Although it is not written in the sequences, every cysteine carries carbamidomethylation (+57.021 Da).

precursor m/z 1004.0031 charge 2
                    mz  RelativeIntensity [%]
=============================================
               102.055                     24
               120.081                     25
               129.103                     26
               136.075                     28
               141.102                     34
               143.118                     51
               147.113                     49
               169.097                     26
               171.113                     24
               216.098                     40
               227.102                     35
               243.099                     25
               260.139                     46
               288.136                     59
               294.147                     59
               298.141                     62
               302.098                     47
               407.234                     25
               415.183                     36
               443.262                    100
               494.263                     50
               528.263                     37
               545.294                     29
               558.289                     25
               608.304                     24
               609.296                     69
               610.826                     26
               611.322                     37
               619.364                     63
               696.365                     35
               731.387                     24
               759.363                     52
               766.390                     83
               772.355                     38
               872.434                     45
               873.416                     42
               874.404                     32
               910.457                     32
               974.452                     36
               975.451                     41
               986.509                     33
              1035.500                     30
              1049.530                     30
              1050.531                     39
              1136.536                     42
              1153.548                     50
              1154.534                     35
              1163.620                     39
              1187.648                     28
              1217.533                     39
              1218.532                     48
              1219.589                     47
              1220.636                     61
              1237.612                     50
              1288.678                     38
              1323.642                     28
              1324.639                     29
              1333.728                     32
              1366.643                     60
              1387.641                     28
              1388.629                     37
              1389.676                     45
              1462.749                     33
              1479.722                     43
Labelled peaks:
147.113  y1
443.262  y4
558.289  y5
759.363  y7
872.434  y8
1035.500  y9
1136.536  y10
1237.612  y11
1366.643  y12
1479.722  y13
302.098  b3
415.183  b4
528.263  b5
129.103  y1-H2O
1219.589  y11-H2O
102.055  Imm-E
136.075  Imm-Y
Top candidate: DGELLLETTYLSNDPAQK - firm, 99%
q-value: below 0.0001 | Observed mass: 2005.992 Da

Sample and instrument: Digestion was done with trypsin. MS/MS fragmentation: HCD.